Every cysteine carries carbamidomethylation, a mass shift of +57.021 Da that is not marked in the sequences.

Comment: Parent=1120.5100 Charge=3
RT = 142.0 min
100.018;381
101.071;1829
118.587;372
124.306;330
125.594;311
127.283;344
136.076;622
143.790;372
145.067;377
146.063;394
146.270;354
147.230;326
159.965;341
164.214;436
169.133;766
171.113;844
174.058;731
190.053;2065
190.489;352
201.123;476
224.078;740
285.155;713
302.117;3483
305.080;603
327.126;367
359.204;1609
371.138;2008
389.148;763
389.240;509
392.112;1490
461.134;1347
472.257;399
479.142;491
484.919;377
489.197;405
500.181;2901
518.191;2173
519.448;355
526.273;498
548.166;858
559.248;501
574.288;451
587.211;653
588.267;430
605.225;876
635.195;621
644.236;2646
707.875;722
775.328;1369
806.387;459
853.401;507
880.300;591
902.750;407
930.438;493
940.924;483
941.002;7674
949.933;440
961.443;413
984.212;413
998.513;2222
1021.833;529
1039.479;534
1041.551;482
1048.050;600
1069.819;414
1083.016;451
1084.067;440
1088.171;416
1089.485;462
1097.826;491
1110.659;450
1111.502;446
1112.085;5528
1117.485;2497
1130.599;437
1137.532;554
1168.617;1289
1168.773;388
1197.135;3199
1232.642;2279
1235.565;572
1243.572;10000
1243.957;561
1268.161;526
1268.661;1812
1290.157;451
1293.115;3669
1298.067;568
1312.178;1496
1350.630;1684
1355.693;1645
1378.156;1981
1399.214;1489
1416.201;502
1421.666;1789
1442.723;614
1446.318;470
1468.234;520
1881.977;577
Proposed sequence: [+42.0106]-MQSESGIVPDFEVGEEFHEEPKTYYELK
Estimated probability: 90%
PTMs: acetylation on the N-terminus; Elemental formula: C151H219N33O52S; Mass error: -4.3 ppm; Bonds covered: 11 of 27; Protein match: Microphthalmia-associated transcription factor (MITF, O75030); Measured neutral mass: 3358.508 Da; Residues the ladder does not order: G6-I7, P9-D10, F11-V13, G14-E20, P21-Y25, E26-K28
Peak labels: y3 at 389.24 | y8 at 1041.55 | y15^2 at 949.93 | y18^2 at 1137.53 | y20^2 at 1243.57 | y21^2 at 1293.12 | y23^2 at 1378.16 | y24^2 at 1421.67 | b1 at 174.06 | b2 at 302.12 | b3 at 389.15 | b4 at 518.19 | b5 at 605.23 | b7 at 775.33 | y15-18^2 at 940.92 | b3-18 at 371.14 | b4-18 at 500.18 | b5-18 at 587.21 | b6-18 at 644.24 | a1 at 146.06 | int PDFE at 489.20 | int PDFEV at 588.27 | imm. Q at 101.07 | imm. Y at 136.08

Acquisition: The sample was taken from Homo sapiens. The sample: strain: K562; material: cytoplasmic fraction; extract: total protein; method: nanoLC-MS/MS Q Exactive Plus, data-dependent. Peptides were produced with trypsin as the protease. Spectra were acquired by HCD fragmentation.